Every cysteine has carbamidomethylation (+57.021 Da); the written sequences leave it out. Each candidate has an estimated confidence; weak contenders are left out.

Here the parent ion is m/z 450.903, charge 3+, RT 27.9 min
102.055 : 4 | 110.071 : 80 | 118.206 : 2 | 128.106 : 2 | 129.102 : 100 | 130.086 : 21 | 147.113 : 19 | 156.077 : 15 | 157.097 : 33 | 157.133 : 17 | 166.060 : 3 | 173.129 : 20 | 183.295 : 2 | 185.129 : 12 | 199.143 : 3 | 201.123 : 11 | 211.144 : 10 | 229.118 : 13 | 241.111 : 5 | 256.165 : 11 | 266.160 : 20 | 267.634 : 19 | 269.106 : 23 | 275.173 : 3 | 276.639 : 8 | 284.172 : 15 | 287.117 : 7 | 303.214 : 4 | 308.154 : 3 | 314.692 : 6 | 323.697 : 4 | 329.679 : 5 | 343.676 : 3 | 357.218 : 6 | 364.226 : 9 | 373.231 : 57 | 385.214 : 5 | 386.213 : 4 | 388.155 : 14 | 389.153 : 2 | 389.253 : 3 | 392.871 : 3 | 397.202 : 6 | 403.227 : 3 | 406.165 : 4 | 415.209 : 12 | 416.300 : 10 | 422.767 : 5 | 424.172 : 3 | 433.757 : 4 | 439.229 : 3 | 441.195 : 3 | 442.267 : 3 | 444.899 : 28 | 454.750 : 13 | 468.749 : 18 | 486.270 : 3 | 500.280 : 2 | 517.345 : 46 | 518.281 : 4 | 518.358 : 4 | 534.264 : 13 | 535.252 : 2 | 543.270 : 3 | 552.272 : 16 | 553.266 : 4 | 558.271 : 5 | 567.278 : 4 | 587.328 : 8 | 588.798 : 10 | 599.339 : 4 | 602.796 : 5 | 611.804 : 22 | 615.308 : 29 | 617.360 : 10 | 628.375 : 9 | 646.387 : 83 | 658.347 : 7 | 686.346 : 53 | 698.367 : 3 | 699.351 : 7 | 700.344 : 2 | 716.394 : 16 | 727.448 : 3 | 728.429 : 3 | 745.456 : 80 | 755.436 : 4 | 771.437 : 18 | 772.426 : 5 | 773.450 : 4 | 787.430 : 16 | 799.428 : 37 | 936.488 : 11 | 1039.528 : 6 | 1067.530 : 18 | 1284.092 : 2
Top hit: SLREEALHMHK (prob. 99%)
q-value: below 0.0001
Interpreted peaks:
147.113  y1
284.172  y2
415.209  y3
552.272  y4
276.639  y4^2+
201.123  b2
486.270  b4
615.308  b5
308.154  b5^2+
686.346  b6
343.676  b6^2+
799.428  b7
936.488  b8
468.749  b8^2+
1067.530  b9
534.264  b9^2+
602.796  b10^2+
129.102  y1-18
130.086  y1-17
266.160  y2-18
397.202  y3-18
567.278  y9-17^2+
173.129  a2
658.347  a6
771.437  a7
1039.528  a9
444.899  prec-18^3+
406.165  internal HMH
102.055  imm. E
110.071  imm. H
Likely also present: GVVETLRK [z=2] - b2 157.097, b3 256.165, y2 303.214, y3 416.300, y4 517.345, b6 599.339, y5 646.387, y6 745.456, b7 755.436

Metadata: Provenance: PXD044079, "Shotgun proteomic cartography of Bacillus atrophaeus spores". In terms of species, the sample is from Bacillus atrophaeus ATCC 9372. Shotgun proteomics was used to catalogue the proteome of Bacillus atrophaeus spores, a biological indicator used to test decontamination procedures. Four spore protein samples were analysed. Recorded for this sample: strain: ATCC 9372; material: spores; extract: SDS-PAGE single band, trypsin digest. Proteins were cut into peptides with trypsin. The mass spectrometer was Q Exactive HF.